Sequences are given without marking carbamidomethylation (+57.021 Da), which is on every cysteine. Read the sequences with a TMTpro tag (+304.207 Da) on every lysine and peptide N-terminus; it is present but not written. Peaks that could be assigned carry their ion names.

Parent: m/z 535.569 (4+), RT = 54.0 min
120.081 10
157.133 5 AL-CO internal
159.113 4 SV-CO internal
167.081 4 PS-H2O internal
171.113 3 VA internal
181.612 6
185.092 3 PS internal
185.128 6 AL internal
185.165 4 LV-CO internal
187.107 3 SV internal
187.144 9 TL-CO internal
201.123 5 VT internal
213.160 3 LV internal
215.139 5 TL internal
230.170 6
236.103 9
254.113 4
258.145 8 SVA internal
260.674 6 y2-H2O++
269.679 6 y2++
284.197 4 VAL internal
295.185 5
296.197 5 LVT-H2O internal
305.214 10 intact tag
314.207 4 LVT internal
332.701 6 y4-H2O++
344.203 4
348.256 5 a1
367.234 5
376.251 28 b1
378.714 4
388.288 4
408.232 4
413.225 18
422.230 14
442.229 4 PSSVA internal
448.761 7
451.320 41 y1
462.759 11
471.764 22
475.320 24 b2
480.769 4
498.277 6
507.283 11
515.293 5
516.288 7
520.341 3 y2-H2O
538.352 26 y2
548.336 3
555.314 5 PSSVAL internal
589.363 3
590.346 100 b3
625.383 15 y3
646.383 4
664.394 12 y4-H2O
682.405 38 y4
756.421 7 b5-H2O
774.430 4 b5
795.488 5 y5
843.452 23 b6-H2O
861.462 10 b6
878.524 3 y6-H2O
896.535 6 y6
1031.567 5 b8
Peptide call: AVDPSSVALVTLGSSK [99%]
Mods: only the fixed ones
Elemental formula: C82[13C]14H165N19[15N]4O30
Intensity explained: 73%
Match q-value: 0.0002
Protein: Nuclear pore membrane glycoprotein 210 (NUP210, Q8TEM1)
Residues: 645-660
Organism: Homo sapiens
Observed mass: 2138.247 Da

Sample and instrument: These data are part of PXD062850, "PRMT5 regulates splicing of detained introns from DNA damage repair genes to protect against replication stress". Source organism: Homo sapiens. Recorded for this sample: material: Merkel cell carcinoma cells. Proteins were cut into peptides with trypsin. Acquisition: HCD on Orbitrap Eclipse.